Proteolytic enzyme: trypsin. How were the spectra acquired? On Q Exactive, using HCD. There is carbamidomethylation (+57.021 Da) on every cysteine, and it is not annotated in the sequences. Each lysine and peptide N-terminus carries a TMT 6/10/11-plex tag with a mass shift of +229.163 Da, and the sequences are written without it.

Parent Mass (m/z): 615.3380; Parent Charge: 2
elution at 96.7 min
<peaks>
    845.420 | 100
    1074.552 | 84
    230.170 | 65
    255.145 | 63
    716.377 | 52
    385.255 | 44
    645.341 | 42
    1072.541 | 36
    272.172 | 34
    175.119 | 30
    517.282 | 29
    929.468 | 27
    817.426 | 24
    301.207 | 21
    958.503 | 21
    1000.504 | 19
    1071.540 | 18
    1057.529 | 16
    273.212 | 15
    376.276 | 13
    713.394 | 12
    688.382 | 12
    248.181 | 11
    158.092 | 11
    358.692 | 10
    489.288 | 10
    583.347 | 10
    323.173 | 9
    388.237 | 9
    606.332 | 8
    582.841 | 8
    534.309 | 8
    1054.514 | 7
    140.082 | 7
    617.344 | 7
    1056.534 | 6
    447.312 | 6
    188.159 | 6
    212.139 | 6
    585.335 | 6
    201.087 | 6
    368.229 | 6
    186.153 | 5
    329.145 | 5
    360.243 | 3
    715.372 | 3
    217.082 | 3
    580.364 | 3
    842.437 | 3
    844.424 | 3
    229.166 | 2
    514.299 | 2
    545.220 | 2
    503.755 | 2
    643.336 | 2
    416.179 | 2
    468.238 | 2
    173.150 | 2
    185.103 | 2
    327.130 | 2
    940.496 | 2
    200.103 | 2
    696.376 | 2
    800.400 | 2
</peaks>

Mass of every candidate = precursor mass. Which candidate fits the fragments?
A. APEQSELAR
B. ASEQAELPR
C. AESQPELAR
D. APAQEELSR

Answer: B

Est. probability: 99%
Assigned peaks: 845.420: b_6 | 230.170: cleaved tag | 255.145: y_2-NH3 | 716.377: b_5 | 385.255: y_3 | 645.341: b_4 | 272.172: y_2 | 175.119: y_1 | 517.282: b_3 | 929.468: y_8 | 817.426: a_6 | 301.207: b_1 | 958.503: b_7 | 273.212: a_1 | 713.394: y_6 | 688.382: a_5 | 158.092: y_1-NH3 | 489.288: a_3 | 388.237: b_2 | 606.332: prec-H2O 2+ | 617.344: a_4 | 585.335: y_5 | 201.087: int AE | 368.229: y_3-NH3 | 329.145: int EQA | 360.243: a_2 | 217.082: int SE | 842.437: y_7 | 514.299: y_4 | 416.179: int SEQA | 940.496: b_7-H2O | 200.103: int QA